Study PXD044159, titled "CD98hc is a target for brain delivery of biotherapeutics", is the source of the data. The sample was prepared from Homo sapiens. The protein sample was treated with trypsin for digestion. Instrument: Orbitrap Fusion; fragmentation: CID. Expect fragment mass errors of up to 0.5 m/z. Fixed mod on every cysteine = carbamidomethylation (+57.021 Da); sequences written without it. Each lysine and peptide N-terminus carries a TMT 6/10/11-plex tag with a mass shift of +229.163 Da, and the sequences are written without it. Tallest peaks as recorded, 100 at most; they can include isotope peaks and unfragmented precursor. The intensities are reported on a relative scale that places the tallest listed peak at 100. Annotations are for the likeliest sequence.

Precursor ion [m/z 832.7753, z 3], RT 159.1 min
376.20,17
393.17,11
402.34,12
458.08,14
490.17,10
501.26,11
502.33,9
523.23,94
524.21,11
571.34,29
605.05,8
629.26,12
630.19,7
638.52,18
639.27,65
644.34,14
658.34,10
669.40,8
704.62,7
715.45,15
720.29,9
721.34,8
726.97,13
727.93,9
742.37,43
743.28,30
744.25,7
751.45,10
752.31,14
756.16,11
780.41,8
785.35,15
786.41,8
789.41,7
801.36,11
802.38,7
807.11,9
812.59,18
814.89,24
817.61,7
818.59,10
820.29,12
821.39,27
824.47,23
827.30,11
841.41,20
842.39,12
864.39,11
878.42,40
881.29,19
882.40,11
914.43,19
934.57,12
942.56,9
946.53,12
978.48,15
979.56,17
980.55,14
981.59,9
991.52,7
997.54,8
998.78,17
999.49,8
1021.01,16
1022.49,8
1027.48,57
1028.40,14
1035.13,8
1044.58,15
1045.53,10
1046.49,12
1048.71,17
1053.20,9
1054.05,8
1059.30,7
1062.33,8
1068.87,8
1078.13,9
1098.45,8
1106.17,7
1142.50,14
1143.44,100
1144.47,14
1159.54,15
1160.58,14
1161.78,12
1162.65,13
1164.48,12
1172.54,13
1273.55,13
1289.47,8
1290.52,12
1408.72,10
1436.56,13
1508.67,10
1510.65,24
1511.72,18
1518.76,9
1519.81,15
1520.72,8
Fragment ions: y3+ 402.34, y4+ 501.26, y5+ 629.26, y6+ 742.37, y7+ 841.41, y8+ 978.48, y10++ 605.05, y11++ 669.40, y12++ 726.97, y13+++ 523.23, b3+ 571.34, b4+ 658.34, b5+ 715.45, b8+ 1044.58, b9+ 1159.54, b12+ 1518.76, b14++ 878.42, b15++ 934.57, b16++ 998.78, y7-NH3+ 824.47, y7+ isotope 842.39, b8+ isotope 1045.53, b9+ isotope 1160.58
Putative peptide: LDLSGLTDDETEHVLQVVQR - 99%
Mods: only the fixed ones
Elemental formula: C104[13C]4H179N28[15N]O38
Share of listed intensity explained: 29%
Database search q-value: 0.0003
From protein: Rab effector MyRIP (MYRIP, Q8NFW9)
Taxon: Homo sapiens
Measured neutral mass: 2495.304 Da
Stretches of unproven order: L1-L3, L6-T7, T11-E12, V18-R20